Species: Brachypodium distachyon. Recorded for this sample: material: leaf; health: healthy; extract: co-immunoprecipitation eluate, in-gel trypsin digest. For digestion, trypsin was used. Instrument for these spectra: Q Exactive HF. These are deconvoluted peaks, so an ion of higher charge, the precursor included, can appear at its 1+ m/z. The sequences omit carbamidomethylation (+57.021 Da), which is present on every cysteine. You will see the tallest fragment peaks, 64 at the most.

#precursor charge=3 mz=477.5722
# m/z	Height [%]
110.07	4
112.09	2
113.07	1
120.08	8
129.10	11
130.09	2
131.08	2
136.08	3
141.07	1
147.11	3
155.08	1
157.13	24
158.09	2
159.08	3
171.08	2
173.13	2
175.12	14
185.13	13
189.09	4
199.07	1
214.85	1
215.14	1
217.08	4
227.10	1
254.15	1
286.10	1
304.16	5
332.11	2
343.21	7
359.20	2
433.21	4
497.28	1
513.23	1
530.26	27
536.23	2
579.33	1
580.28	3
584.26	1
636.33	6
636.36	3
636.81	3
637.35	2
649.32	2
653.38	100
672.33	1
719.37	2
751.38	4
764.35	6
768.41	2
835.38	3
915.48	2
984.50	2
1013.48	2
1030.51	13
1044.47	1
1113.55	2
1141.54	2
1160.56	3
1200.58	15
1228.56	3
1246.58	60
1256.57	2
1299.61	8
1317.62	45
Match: IASES(fo)FDGPRPAR
Certainty: very likely
Monoisotopic mass: 1429.6950 Da | Precursor error: -0.2 ppm
Ion assignments:
175.12 → y1
343.21 → y3
653.38 → y6
768.41 → y7
915.48 → y8
1030.51 → y9
580.28 → y10++
1246.58 → y11
1317.62 → y12
185.13 → b2
158.09 → y1-NH3
579.33 → y5-NH3
636.36 → y6-NH3
751.38 → y7-NH3
1013.48 → y9-NH3
1141.54 → y10-H2O
1228.56 → y11-H2O
1299.61 → y12-H2O
254.15 → b3-H2O
157.13 → a2
131.08 → int AS-CO
141.07 → int AS-H2O
155.08 → int GP
159.08 → int AS
189.09 → int SE-CO
199.07 → int SE-H2O
217.08 → int SE
332.11 → int SES(fo)
112.09 → R-NH3 immonium
120.08 → F immonium